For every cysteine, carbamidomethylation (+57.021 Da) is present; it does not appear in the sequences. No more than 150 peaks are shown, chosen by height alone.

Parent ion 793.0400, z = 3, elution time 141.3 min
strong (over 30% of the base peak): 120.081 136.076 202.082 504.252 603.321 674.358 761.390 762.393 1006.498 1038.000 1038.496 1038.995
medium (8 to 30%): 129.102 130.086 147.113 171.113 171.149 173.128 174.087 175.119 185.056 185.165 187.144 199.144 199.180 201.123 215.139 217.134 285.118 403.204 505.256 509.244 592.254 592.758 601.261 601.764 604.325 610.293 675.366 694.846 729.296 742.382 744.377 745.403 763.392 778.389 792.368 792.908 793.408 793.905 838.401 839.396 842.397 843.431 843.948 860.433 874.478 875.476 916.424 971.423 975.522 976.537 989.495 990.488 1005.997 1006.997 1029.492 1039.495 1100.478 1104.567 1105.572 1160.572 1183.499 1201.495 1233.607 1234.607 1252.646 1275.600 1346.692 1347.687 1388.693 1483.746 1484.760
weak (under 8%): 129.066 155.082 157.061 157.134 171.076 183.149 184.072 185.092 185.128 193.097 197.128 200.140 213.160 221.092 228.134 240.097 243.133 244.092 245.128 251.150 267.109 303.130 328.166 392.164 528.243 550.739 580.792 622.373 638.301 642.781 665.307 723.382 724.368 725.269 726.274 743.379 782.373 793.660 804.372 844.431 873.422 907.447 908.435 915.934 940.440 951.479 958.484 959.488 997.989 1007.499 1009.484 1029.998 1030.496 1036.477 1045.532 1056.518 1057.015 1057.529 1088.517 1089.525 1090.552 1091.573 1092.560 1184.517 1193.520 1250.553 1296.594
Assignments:
- 175.119: y1 +R
- 403.204: y3 +NN
- 504.252: y4 +T
- 603.321: y5 +V
- 674.358: y6 +A
- 761.390: y7 +S
- 874.478: y8 +L
- 975.522: y9 +T
- 1104.567: y10 +E
- 1233.607: y11 +E
- 1346.692: y12 +L
- 1483.746: y13 +H
- 742.382: y13^2
- 915.934: y16^2 +M[Oxidation]AE
- 1038.000: y18^2 +PF
- 1088.517: y19^2 +T
- 202.082: b2 +NS
- 303.130: b3 +T
- 1005.997: y18-CH4SO^2
- 1029.492: y18-NH3^2
- 1056.518: y19-CH4SO^2
- 184.072: b2-H2O
- 185.056: b2-NH3
- 285.118: b3-H2O
- 174.087: a2
- 171.113: int. AV
- 173.128: int. LS-CO
- 187.144: int. TL-CO
- 197.128: int. TL-H2O
- 201.123: int. LS
- 215.139: int. TL
- 217.134: int. PF-CO
- 243.133: int. LE
- 245.128: int. PF
- 251.150: int. HL
- 267.109: int. EH
- 392.164: int. PFM[Oxidation]
- 120.081: imm(F)
- 505.256: y4 iso1
- 604.325: y5 iso1
- 675.366: y6 iso1
- 762.393: y7 iso1
- 763.392: y7 iso2
- 875.476: y8 iso1
- 1006.498: y18-CH4SO^2 iso1
- 1006.997: y18-CH4SO^2 iso2
- 1007.499: y18-CH4SO^2 iso3
- 1029.998: y18-NH3^2 iso1
- 1030.496: y18-NH3^2 iso2
- 1038.496: y18^2 iso1
- 1038.995: y18^2 iso2
- 1039.495: y18^2 iso3
- 1057.015: y19-CH4SO^2 iso1
- 1105.572: y10 iso1
- 1234.607: y11 iso1
- 1347.687: y12 iso1
- 1484.760: y13 iso1
Suggested sequence: NSTPFM[Oxidation]AEHLEETLSAVTNNR
Confidence: 0.99
Molecular formula: C99H157N29O37S
Precursor mass error: -1.4 ppm
Share of listed intensity explained: 56%
Backbone bonds with an ion: 15 of 20
From protein: Eukaryotic translation initiation factor 4E transporter (EIF4ENIF1, Q9NRA8)
Position in protein: 453-473
Species: Homo sapiens

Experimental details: The origin of the sample is Homo sapiens. The proteins had been digested by trypsin. Frag. method: HCD.